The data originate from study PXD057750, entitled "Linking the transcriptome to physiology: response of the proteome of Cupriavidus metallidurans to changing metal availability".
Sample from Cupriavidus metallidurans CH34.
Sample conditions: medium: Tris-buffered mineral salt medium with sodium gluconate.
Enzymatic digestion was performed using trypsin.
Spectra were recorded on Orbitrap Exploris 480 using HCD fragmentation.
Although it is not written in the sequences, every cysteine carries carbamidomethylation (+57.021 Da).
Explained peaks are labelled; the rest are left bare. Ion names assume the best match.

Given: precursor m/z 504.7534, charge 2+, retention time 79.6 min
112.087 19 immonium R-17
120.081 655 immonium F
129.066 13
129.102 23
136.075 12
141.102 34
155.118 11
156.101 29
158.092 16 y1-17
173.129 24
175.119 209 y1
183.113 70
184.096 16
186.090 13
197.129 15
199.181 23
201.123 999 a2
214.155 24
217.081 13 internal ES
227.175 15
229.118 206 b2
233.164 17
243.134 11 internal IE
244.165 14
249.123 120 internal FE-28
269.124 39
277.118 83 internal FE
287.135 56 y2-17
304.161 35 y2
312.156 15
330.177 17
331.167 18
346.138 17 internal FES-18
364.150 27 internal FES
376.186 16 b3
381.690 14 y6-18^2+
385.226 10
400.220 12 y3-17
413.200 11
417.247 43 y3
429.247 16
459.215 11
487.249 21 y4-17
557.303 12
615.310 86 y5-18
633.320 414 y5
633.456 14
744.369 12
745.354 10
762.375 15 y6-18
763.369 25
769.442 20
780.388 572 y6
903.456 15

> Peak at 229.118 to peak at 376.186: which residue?
Peak-to-peak difference 147.068; matches phenylalanine (F), residue mass 147.068.

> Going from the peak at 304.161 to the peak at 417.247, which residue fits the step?
For a gap of 113.086, the match is leucine or isoleucine (L/I), with residue mass 113.084.

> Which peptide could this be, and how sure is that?
DLFESIER
How sure: firm, 98%